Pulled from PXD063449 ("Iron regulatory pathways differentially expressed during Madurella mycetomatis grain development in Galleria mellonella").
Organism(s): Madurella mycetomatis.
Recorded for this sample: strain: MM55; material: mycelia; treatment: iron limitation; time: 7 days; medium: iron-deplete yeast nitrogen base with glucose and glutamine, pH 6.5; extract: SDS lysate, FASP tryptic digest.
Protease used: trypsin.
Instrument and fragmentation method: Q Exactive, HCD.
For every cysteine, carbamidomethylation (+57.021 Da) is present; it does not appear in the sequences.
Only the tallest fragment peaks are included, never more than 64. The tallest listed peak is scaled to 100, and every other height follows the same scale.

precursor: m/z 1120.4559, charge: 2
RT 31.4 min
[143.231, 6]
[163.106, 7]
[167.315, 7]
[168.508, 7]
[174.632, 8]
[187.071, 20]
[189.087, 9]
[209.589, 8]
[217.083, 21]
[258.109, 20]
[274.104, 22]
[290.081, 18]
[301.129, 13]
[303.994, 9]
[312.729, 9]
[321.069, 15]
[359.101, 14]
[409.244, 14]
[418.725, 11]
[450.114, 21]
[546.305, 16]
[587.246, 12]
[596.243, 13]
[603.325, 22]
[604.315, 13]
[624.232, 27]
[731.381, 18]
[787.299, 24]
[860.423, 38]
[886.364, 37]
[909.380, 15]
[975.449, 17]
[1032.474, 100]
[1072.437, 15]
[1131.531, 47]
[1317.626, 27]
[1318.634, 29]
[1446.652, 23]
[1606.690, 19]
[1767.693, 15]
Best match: SEGEACCEWVGDEGAGHYVK - 0.99
Modifications: only the fixed ones
Calculated monoisotopic mass: 2238.8946 Da
Precursor mass error: +1.2 ppm
Explained intensity: 67%
Backbone bonds with an ion: 13 of 19
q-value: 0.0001
Precursor neutral mass: 2238.897 Da
Order not fixed by the main ion series: S1-E2, E4-C6, G14-A15, Y18-K20
Marked peaks:
[143.231, 6] (?)
[163.106, 7] (?)
[167.315, 7] (?)
[168.508, 7] (?)
[174.632, 8] (?)
[187.071, 20] (EG internal)
[189.087, 9] (a2)
[209.589, 8] (?)
[217.083, 21] (b2)
[258.109, 20] (GEA internal)
[274.104, 22] (b3)
[290.081, 18] (CE internal)
[301.129, 13] (HY internal)
[303.994, 9] (?)
[312.729, 9] (?)
[321.069, 15] (CC internal)
[359.101, 14] (?)
[409.244, 14] (y3)
[418.725, 11] (?)
[450.114, 21] (CCE internal)
[546.305, 16] (y4)
[587.246, 12] (?)
[596.243, 13] (?)
[603.325, 22] (y5)
[604.315, 13] (?)
[624.232, 27] (?)
[731.381, 18] (y7)
[787.299, 24] (?)
[860.423, 38] (y8)
[886.364, 37] (?)
[909.380, 15] (?)
[975.449, 17] (y9)
[1032.474, 100] (y10)
[1072.437, 15] (?)
[1131.531, 47] (y11)
[1317.626, 27] (y12)
[1318.634, 29] (y12 M+1)
[1446.652, 23] (y13)
[1606.690, 19] (y14)
[1767.693, 15] (?)